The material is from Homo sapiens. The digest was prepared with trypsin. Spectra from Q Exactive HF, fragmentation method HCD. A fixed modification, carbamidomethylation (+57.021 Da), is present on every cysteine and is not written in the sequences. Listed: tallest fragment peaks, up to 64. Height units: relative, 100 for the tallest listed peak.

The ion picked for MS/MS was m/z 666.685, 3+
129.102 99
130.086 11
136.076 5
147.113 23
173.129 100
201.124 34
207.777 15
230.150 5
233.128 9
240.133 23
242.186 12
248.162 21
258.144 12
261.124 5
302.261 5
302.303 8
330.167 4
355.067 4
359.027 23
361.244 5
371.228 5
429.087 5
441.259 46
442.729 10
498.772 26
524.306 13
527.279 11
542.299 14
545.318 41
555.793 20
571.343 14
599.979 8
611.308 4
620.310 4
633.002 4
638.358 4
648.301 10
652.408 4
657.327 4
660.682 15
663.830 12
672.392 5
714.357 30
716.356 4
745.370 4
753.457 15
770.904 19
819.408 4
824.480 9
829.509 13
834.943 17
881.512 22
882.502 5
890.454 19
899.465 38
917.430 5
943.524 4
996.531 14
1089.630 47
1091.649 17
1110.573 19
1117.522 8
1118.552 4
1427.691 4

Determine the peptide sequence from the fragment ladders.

The neutral mass is 1997.033 Da for the 3+ precursor at m/z 666.685.

The y ions, taken from the C-terminus, build up from water plus a proton (19.018):
y1 147.113: +128.095 = K
y2 248.162: +101.049 = T
y3 361.244: +113.082 = L/I
y4 524.306: +163.062 = Y
y5 652.408: +128.102 = K
y6 753.457: +101.049 = T
y7 824.480: +71.023 = A
y8 881.512: +57.032 = G
y9 996.531: +115.019 = D
y? 1110.573: +114.042 = possibly N, or G + G
y? 1427.691: +317.118 = a gap that could be M + W
Step from the last y ion to MH+: 570.35 = a stretch of undetermined residues

In the b series, reading runs from the N-terminus and begins at a proton (1.007):
b2 201.124: +200.117 = a gap that could be L/I + S, or T + V
b3 330.167: +129.043 = E
b5 571.343: +241.176 = a gap that could be K + L/I
b6 672.392: +101.049 = T
b? 1117.522: +445.130 = a stretch of undetermined residues

Given the precursor mass, the b ion at 672.392 and the y ion at 1110.573 break bonds that are 216.08 apart: a gap that could be D + T, or E + S

That gives [200.117 Da]E[241.176 Da]T[216.08 Da][114.042 Da]DGATKYLTK; these steps do not settle the rest. Leu and Ile weigh the same, so both are written L.

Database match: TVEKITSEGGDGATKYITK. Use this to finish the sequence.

- TV: calculated 200.116, observed 200.117
- KI: calculated 241.179, observed 241.176
- SE: calculated 216.075, observed 216.08
- GG: calculated 114.043, observed 114.042
Its calculated mass is 1997.032 Da, and the precursor gives 1997.033.

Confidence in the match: 0.99
Assigned peaks: {"y1": 147.113, "y2": 248.162, "y3": 361.244, "y4": 524.306, "y5": 652.408, "y6": 753.457, "y7": 824.480, "y8": 881.512, "y8++": 441.259, "y9": 996.531, "y9++": 498.772, "y10++": 527.279, "y11": 1110.573, "y11++": 555.793, "y12++": 620.310, "y13++": 663.830, "y14": 1427.691, "y14++": 714.357, "y15++": 770.904, "y16++": 834.943, "y17++": 899.465, "y17+++": 599.979, "y18+++": 633.002, "b2": 201.124, "b3": 330.167, "b5": 571.343, "b6": 672.392, "b11": 1117.522, "b16++": 819.408, "y1-H2O": 129.102, "y1-NH3": 130.086, "y2-H2O": 230.150, "y12-H2O++": 611.308, "y17-H2O++": 890.454, "a2": 173.129, "precursor-H2O+++": 660.682, "internal-EK-H2O": 240.133, "internal-KI": 242.186, "internal-EK": 258.144, "internal-EKI": 371.228, "immonium Y": 136.076}